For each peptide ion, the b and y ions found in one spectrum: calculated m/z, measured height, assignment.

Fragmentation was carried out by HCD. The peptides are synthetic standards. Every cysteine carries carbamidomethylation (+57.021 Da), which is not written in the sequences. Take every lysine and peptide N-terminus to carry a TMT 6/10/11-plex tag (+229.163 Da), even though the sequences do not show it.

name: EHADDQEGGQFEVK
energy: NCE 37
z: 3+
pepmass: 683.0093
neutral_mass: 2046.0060
mass_to_charge: [376.276, 475.344, 399.185, 604.387, 751.455, 797.363, 463.214, 496.272, 682.336, 341.672, 527.736, 359.213, 925.421, 567.309, 556.246, 584.757, 993.557, 248.639, 1168.507, 1054.464, 648.786, 936.535, 284.158, 879.514, 1111.485, 1122.599, 1296.565]
height: [100, 84, 64, 63, 58, 55, 40, 37, 29, 28, 22, 20, 19, 18, 17, 16, 15, 14, 10, 9, 8, 8, 7, 6, 4, 4, 3]
annotation: ["y1", "y2", "b5++", "y3", "y4", "b5", "b6++", "b2", "b4", "b4++", "b7++", "b1", "b6", "b3", "b8++", "b9++", "y7", "b2++", "b9", "b7", "b10++", "y6", "b3++", "y5", "b8", "y8", "b10"]

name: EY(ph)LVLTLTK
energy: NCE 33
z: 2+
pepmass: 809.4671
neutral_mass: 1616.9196
mass_to_charge: [814.395, 691.455, 376.276, 477.323, 804.539, 927.479, 590.407, 359.213, 715.327, 903.608, 602.242, 1016.692, 1259.721, 1028.527, 1141.611]
height: [100, 95, 91, 90, 90, 60, 53, 52, 52, 36, 31, 15, 14, 12, 6]
annotation: ["b4", "y4", "y1", "y2", "y5", "b5", "y3", "b1", "b3", "y6", "b2", "y7", "y8", "b6", "b7"]

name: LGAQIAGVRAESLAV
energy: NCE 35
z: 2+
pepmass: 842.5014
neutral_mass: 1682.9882
mass_to_charge: [343.254, 599.371, 1341.749, 648.385, 400.276, 471.313, 712.456, 748.443, 783.962, 783.493, 840.514, 548.345, 691.901, 972.547, 939.582, 1085.631, 189.123, 1213.690, 901.510, 1284.727, 745.420, 118.086, 583.864, 844.489, 302.207, 1295.763, 373.214, 1382.795]
height: [100, 83, 68, 52, 51, 50, 48, 48, 48, 46, 43, 39, 33, 30, 25, 20, 18, 18, 17, 13, 9, 5, 5, 4, 3, 3, 2, 2]
annotation: ["b1", "b4", "y14", "b11++", "b2", "b3", "b5", "b13++", "b14++", "b6", "b7", "b9++", "b12++", "y10", "b8", "y11", "y2", "y12", "y9", "y13", "y7", "y1", "b10++", "y8", "y3", "b11", "y7++", "b12"]

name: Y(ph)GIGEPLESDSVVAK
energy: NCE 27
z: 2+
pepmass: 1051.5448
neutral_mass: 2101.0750
mass_to_charge: [829.369, 732.482, 1273.720, 447.313, 376.276, 1370.608, 546.381, 643.305, 934.541, 473.200, 1168.549, 1655.777, 1459.784, 1039.506, 1063.583, 1726.814, 700.327, 645.450, 1629.890, 530.221, 847.509, 1556.708, 926.422]
height: [100, 71, 62, 56, 55, 34, 33, 29, 26, 21, 21, 17, 16, 13, 13, 12, 11, 8, 8, 6, 6, 6, 4]
annotation: ["b5", "y5", "y10", "y2", "y1", "b10", "y3", "b3", "y7", "b1", "b8", "b13", "y12", "b7", "y8", "b14", "b4", "y4", "y14", "b2", "y6", "b12", "b6"]

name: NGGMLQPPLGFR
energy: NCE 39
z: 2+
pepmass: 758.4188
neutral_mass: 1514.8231
mass_to_charge: [830.439, 686.398, 589.297, 702.381, 175.119, 344.213, 1172.625, 458.256, 814.457, 927.541, 401.235, 379.209, 1115.603, 1058.582, 322.187, 492.293, 1194.650]
height: [100, 74, 69, 58, 39, 29, 28, 23, 17, 13, 11, 9, 7, 6, 5, 3, 2]
annotation: ["b6", "y6", "b4", "b5", "y1", "b1", "y11", "b3", "y7", "y8", "b2", "y3", "y10", "y9", "y2", "y4", "b10"]